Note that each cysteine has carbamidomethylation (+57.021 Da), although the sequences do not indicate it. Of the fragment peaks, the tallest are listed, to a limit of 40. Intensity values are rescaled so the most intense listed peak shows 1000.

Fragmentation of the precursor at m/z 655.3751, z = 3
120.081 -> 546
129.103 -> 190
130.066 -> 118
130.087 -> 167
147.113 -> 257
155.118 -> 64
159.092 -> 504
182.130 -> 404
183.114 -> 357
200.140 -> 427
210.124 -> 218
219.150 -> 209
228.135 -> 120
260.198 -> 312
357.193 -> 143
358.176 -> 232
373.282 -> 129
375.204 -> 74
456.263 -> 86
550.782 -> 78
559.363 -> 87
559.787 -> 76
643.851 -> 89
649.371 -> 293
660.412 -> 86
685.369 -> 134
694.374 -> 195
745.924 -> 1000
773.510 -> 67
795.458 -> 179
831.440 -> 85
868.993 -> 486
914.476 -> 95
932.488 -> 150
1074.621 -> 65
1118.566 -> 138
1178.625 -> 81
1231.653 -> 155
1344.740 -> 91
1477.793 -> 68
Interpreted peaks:
ion	m/z
imm F	120.08
y1-H2O	129.10
y1-NH3	130.09
y1	147.11
imm W	159.09
a2	200.14
b2-H2O	210.12
b2	228.14
y2	260.20
b3-H2O	357.19
b3-NH3	358.18
y3	373.28
b3	375.20
b4-H2O	456.26
y4	559.36
b11-H2O++	643.85
parent-H2O+++	649.37
y5	660.41
b12-H2O++	694.37
y12++	745.92
y13++	795.46
y14++	868.99
y9	1074.62
Call: QVFVPYRDSVLTWLLK (0.99)
PTMs: none
Elemental formula: C95H146N22O23
Backbone bonds with an ion: 9 of 15
Source protein: Kinesin-like protein KIF16B (KIF16B, Q96L93)
Position in protein: 305-320
Species: Homo sapiens
Stretches of unproven order: Q1-V2, P5-R7, D8-L11

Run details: Species: Homo sapiens. Peptides were generated by digestion with trypsin. Frag. method: HCD.